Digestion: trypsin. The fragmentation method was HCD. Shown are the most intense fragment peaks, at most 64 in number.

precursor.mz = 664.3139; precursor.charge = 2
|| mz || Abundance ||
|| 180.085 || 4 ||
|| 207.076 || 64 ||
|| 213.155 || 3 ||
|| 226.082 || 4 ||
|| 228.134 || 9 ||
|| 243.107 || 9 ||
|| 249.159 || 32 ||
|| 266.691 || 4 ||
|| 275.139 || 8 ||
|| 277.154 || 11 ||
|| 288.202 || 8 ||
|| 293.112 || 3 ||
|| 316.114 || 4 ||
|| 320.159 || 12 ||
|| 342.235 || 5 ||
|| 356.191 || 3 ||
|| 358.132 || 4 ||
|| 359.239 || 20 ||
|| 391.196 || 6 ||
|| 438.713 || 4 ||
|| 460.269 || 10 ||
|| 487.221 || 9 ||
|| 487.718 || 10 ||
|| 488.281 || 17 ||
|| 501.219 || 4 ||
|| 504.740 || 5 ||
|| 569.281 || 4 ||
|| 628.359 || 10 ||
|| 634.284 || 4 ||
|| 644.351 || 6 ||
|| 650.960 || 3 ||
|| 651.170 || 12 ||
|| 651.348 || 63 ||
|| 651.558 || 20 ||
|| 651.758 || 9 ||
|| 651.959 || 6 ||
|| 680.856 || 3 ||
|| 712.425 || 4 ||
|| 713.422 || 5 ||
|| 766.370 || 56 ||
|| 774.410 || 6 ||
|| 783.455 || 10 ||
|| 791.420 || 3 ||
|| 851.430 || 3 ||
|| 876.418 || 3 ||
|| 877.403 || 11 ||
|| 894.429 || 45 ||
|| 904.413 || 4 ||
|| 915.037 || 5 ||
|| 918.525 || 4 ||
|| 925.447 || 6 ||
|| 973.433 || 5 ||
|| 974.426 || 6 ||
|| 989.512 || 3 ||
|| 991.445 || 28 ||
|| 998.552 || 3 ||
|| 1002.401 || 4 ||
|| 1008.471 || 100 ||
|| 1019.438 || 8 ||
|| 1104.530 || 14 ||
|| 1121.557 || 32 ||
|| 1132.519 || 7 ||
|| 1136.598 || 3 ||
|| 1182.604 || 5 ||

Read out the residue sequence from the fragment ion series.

The precursor, m/z 664.3139 with charge state 2+, has neutral mass 1326.613 Da.

y ladder as read from the C-terminus, with water plus a proton (19.018) as the base:
y2 288.202: +269.184 = maybe L/I + R; order not shown
y3 359.239: +71.037 = A
y4 488.281: +129.042 = E
y5 651.348: +163.067 = Y
y6 766.370: +115.022 = D
y7 894.429: +128.059 = Q
y8 1008.471: +114.042 = N
y9 1121.557: +113.086 = L/I
Last y -> MH+ (whole peptide): 206.06 = Y with the terminal +43.01

b series, read from the N-terminus, starting from a proton (1.007):
b1 207.076: +206.069 = Y with the terminal +43.01
b2 320.159: +113.083 = L/I

Together the steps give (+43.01)-YLNQDYEA[269.184 Da], with each open stretch written as its mass. L stands for leucine or isoleucine, which have the same mass.

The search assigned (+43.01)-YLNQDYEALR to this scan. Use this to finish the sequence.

LR accounts for the 269.184 gap (calc. 269.185).
The whole peptide comes to 1326.620 Da, against 1326.613 measured.

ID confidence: 0.99
Ion assignments:
207.076  b1
228.134  LN internal
243.107  NQ internal
288.202  y2
293.112  YE internal
320.159  b2
356.191  LNQ internal
358.132  NQD internal
359.239  y3
438.713  y7-H2O^2
488.281  y4
504.740  y8^2
651.348  y5
766.370  y6
876.418  y7-H2O
877.403  y7-NH3
894.429  y7
991.445  y8-NH3
1008.471  y8
1104.530  y9-NH3
1121.557  y9